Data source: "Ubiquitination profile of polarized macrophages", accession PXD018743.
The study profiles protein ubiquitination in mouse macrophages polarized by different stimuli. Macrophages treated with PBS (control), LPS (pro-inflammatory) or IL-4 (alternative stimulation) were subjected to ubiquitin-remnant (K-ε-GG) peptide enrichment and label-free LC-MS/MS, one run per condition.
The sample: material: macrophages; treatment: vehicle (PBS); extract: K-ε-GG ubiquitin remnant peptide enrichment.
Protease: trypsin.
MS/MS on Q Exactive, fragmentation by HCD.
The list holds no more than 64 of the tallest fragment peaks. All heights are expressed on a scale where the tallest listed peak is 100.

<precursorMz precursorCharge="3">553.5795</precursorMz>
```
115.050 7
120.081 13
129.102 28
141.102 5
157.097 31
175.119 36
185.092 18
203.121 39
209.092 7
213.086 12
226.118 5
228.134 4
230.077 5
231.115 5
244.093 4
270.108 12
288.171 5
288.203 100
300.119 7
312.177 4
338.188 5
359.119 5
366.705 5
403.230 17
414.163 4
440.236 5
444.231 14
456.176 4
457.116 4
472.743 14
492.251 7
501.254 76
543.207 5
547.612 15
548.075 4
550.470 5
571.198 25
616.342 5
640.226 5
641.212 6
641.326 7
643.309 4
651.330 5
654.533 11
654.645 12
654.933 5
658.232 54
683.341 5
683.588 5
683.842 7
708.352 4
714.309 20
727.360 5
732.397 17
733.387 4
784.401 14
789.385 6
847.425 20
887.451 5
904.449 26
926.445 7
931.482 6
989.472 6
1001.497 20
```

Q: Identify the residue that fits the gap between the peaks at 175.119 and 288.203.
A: Spacing 113.084 -> leucine or isoleucine (L/I), residue mass 113.084.

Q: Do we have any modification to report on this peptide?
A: Yes, the peptide carries a diglycine remnant of ubiquitin on K11.

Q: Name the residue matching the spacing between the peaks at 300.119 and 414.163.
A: Spacing 114.044 -> asparagine (N), residue mass 114.043.

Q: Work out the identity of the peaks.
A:
m/z 288.20: y2
m/z 501.25: y8++
m/z 658.23: b6
m/z 175.12: y1
m/z 157.10: a2
m/z 904.45: y7
m/z 571.20: internal PDNED
m/z 714.31: internal PGDSK(gg)D
m/z 1001.50: y8
m/z 847.43: y6
m/z 185.09: b2
m/z 732.40: y5
m/z 403.23: y3
m/z 270.11: internal DPG
m/z 213.09: internal PD
m/z 300.12: b3
m/z 492.25: y8-H2O++
m/z 640.23: b6-H2O
m/z 543.21: b5
m/z 359.12: internal DNE
m/z 366.71: y5++
m/z 230.08: internal DN
m/z 244.09: internal NE
m/z 414.16: b4

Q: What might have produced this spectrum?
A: SPDNEDPGDSK(gg)DIR - near certain, 99%

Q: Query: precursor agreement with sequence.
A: The m/z should be 553.5799 in theory, so the error is -0.8 ppm.

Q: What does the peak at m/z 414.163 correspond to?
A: The ion b4 gives the peak at m/z 414.163; it corresponds to the first 4 residues (SPDN), charge 1+.

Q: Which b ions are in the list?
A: b2, b3, b4, b5 and b6.